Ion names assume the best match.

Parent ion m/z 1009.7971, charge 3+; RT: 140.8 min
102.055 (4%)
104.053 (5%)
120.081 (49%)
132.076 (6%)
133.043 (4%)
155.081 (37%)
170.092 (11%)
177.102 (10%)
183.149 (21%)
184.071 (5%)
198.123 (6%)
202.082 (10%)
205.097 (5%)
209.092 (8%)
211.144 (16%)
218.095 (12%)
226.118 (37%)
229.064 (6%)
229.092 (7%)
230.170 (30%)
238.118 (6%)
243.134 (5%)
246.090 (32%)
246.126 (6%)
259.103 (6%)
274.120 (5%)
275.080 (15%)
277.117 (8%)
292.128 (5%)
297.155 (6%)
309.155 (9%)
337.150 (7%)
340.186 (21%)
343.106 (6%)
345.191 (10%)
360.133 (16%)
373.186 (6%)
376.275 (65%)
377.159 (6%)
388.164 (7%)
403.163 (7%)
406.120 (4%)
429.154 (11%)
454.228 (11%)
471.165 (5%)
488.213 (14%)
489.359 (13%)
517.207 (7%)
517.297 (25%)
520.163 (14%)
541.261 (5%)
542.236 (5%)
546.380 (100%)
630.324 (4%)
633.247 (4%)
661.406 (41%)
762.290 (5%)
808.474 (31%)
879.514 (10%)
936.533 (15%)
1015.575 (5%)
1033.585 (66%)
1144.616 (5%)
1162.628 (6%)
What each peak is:
376.275 y1 +K(tmt)
489.359 y2 +L
546.380 y3 +G
661.406 y4 +D
808.474 y5 +F
879.514 y6 +A
936.533 y7 +G
1033.585 y8 +P
517.297 y8++
1162.628 y9 +E
246.090 b2 +NM
360.133 b3 +N
520.163 b4 +C(cam)
633.247 b5 +I
762.290 b6 +E
1015.575 y8-H2O
1144.616 y9-H2O
229.064 b2-NH3
343.106 b3-NH3
218.095 a2
155.081 int(PG)
177.102 int(GF-CO)
183.149 int(PL-CO)
184.071 int(NS-H2O)
202.082 int(NS)
205.097 int(GF)
211.144 int(PL)
226.118 int(PGA)
229.092 int(GGN)
243.134 int(IE)
246.126 int(C(cam)I-CO)
259.103 int(NSG)
274.120 int(C(cam)I)
275.080 int(NC(cam))
277.117 int(FE)
292.128 int(SGF)
340.186 int(PLE)
373.186 int(PGAF)
388.164 int(NC(cam)I)
403.163 int(C(cam)IE)
406.120 int(MNC(cam))
454.228 int(NPLE)
488.213 int(PGAFD)
517.207 int(NC(cam)IE)
541.261 int(PLENS)
102.055 E immonium
104.053 M immonium
120.081 F immonium
133.043 C(cam) immonium
230.170 cleaved tag
Matches:
* NMNC(cam)IEMGGNPLENSGFEPGAFDGLK(tmt), high, 99%
Modifications: carbamidomethylation on C4 and a TMT 6/10/11-plex tag on K26
Molecular formula: C126[13C]4H200N33[15N]O43S3
Monoisotopic mass: 3026.3775 Da
Mass error: -2.7 ppm
Explained intensity: 89%
Backbone bonds with an ion: 14 of 25
Organism: Mus musculus
Residues whose order the peaks leave open: N1-M2, M7-F17

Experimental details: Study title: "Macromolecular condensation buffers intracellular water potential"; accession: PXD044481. Species: Mus musculus. Experimental condition: material: primary lung fibroblasts; tmt channels: control, hypoosmotic, hyperosmotic, low temperature, high temperature (duplicates) mixed in one run. Protease used: trypsin. The instrument in this experiment was Q Exactive; ions were fragmented by HCD.